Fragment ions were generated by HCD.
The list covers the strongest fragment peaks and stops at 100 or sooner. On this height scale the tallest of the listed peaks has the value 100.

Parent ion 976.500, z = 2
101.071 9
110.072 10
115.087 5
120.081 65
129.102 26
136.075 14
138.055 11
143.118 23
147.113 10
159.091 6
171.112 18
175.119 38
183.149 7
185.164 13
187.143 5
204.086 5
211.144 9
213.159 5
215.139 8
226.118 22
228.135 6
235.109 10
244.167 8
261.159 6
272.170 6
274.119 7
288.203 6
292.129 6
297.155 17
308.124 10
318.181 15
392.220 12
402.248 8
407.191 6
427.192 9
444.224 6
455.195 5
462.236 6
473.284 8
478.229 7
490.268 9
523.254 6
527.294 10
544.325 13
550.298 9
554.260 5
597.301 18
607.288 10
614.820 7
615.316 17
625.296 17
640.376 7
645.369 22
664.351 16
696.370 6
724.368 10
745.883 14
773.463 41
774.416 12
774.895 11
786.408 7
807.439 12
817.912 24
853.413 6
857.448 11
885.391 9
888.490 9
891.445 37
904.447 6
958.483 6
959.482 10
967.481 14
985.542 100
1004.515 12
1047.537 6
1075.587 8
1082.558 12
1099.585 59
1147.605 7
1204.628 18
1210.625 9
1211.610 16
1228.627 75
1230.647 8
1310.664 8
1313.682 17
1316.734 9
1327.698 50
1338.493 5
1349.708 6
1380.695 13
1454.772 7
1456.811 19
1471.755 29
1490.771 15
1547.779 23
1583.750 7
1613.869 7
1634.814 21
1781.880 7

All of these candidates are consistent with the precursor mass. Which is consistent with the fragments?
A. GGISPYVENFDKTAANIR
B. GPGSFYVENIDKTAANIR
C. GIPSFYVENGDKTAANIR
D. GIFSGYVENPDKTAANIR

GIFSGYVENPDKTAANIR, listed as D. The number of matched b and y ions is 9 for A, 8 for B, 11 for C and 28 for D.

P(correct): 99%
Marked peaks:
  120.081 immonium F
  136.075 immonium Y
  143.118 a(2)+
  171.112 b(2)+
  175.119 y(1)+
  228.135 int(NI)
  235.109 int(FS)
  261.159 int(IF)
  274.119 int(FSG-H2O)
  288.203 y(2)+
  292.129 int(FSG)
  308.124 int(SGY)
  318.181 b(3)+
  402.248 y(3)+
  407.191 int(SGYV)
  444.224 b(5)-H2O+
  455.195 int(FSGY)
  462.236 b(5)+
  473.284 y(4)+
  527.294 y(5)-NH3+
  544.325 y(5)+
  550.298 y(10)++
  597.301 a(6)+
  607.288 b(6)-H2O+
  614.820 y(11)++
  625.296 b(6)+
  645.369 y(6)+
  664.351 y(12)++
  696.370 a(7)+
  724.368 b(7)+
  745.883 y(13)++
  773.463 y(7)+
  817.912 y(15)++
  853.413 b(8)+
  888.490 y(8)+
  891.445 y(16)++
  967.481 p-H2O++
  985.542 y(9)+
  1082.558 y(10)-NH3+
  1099.585 y(10)+
  1210.625 y(11)-H2O+
  1211.610 y(11)-NH3+
  1228.627 y(11)+
  1310.664 y(12)-NH3+
  1327.698 y(12)+
  1490.771 y(13)+
  1547.779 y(14)+
  1634.814 y(15)+
  1781.880 y(16)+